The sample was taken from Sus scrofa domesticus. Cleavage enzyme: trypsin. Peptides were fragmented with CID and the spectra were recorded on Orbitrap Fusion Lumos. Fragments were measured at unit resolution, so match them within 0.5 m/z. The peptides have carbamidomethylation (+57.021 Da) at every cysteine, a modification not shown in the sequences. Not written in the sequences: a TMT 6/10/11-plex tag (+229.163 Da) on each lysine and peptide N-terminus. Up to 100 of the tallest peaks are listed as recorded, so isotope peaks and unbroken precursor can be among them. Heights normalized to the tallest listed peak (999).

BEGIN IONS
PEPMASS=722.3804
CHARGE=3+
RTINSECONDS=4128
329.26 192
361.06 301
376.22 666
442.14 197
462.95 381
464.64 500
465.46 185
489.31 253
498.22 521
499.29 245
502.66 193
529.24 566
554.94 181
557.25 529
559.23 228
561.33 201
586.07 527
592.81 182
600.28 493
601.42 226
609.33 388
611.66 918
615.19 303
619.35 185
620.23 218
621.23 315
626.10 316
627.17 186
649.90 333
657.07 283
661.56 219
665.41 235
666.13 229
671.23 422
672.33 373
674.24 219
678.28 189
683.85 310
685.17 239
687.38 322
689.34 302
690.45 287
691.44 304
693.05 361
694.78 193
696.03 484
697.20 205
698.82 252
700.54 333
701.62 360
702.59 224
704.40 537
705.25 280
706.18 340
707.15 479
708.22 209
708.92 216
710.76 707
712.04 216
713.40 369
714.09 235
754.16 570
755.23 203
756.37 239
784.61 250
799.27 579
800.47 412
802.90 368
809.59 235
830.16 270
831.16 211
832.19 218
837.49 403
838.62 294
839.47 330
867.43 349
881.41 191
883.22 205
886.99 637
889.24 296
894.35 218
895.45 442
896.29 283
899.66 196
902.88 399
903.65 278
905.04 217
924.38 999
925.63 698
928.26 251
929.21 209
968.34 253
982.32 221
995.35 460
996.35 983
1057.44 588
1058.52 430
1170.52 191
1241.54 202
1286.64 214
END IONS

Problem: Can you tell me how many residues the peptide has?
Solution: It has 16 residues.

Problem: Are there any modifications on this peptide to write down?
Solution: None to report.

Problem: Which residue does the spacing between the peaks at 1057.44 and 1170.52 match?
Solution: Gap: 113.08 | Match: leucine or isoleucine (L/I) | Residue mass: 113.08

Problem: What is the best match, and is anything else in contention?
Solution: LQEAQEELAGLQQHWR
Reliability: very high, 99%

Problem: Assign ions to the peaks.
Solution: 361.06 y2 | 498.22 y3 or y8++ | 554.94 y9++ | 600.28 b3 | 601.42 b3 isotope | 619.35 y10++ | 621.23 b9++ | 626.10 y4 | 649.90 b10++ | 671.23 b4 | 683.85 y11++ | 706.18 b11++ | 754.16 y5 | 755.23 y5 isotope | 799.27 b5 | 867.43 y6 | 902.88 b14++ | 924.38 y7 | 995.35 y8 | 996.35 b15++ | 1057.44 b7 | 1058.52 b7 isotope | 1170.52 b8 | 1241.54 b9

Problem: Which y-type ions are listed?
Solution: y2, y4, y5, y6, y7, y8, y9, y10 and y11.

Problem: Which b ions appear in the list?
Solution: b3, b4, b5, b7, b8, b9, b10, b11, b14 and b15.

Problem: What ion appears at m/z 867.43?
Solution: m/z 867.43 is labelled y6, which refers to the last 6 residues (LQQHWR), charge 1+.

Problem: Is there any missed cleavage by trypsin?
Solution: There are none.